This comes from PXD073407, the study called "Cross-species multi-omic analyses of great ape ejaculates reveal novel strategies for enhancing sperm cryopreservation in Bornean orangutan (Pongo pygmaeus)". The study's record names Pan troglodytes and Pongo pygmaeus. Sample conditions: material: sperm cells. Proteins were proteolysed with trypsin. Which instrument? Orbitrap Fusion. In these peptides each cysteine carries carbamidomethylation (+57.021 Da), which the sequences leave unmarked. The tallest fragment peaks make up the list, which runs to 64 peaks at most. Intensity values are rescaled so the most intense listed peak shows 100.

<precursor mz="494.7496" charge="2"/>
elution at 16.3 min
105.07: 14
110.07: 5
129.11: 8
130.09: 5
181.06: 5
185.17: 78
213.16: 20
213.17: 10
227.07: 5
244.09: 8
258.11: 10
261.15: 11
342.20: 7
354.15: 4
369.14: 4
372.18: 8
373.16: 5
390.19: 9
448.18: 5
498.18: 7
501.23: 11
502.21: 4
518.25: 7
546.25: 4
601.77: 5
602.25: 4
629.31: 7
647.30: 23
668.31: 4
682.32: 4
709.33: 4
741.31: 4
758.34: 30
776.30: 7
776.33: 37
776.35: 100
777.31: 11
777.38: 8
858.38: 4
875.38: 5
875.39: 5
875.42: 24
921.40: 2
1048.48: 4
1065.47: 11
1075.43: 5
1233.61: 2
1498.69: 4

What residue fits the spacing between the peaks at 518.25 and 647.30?
They sit 129.05 apart, and that matches glutamate (E) (residue mass 129.04).

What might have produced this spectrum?
LVEEQENK
Posterior probability: 0.99

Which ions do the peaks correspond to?
776.35 [y6]; 185.17 [a2]; 758.34 [y6-H2O]; 875.42 [y7]; 647.30 [y5]; 213.16 [b2]; 501.23 [y4-NH3]; 261.15 [y2]; 372.18 [y3-H2O]; 244.09 [internal-EN]; 342.20 [b3]; 518.25 [y4]; 130.09 [y1-NH3]; 858.38 [y7-NH3]

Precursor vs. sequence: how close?
Error -2.7 ppm vs. calculated m/z 494.7509.